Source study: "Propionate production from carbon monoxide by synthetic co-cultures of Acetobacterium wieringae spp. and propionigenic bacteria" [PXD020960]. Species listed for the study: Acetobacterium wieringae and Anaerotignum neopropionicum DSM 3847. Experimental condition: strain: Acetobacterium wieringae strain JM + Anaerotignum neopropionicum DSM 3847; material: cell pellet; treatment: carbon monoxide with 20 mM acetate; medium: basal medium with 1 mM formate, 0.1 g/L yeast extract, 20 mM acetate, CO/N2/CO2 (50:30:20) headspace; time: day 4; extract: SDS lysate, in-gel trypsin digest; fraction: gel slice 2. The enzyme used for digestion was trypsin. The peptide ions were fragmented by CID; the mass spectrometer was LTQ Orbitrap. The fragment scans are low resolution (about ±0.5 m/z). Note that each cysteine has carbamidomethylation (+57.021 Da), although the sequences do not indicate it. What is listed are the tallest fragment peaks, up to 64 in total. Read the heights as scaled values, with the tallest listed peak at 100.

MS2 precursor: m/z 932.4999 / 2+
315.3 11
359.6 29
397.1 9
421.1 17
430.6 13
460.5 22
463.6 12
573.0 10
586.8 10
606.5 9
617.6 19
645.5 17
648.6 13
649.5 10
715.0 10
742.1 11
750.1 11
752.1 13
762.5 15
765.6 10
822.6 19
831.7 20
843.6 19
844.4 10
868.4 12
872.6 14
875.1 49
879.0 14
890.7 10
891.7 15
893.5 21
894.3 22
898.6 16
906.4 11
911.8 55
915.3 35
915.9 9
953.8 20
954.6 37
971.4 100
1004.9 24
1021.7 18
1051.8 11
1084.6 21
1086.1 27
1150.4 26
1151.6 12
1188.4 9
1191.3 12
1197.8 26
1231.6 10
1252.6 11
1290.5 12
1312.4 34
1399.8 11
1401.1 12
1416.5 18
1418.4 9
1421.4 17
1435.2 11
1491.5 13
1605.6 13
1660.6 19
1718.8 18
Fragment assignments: 843.6 (y8); 971.4 (y9 +Q); 1084.6 (y10 +I); 1197.8 (y11 +L); 1312.4 (y12 +D); 893.5 (b8); 1021.7 (b9 +Q); 1150.4 (b10 +E); 954.6 (y9-NH3); 421.1 (b4-H2O); 762.5 (b7-H2O); 1151.6 (b10 iso1)
Putative peptide: GM[+15.9949]SFLDLIQEGNLGLIK
Chance of being right: 0.99
Modifications: oxidation on M2
Formula: C83H138N20O26S
Error: +2.2 ppm
Order taken from the database: G1-L5, G11-K17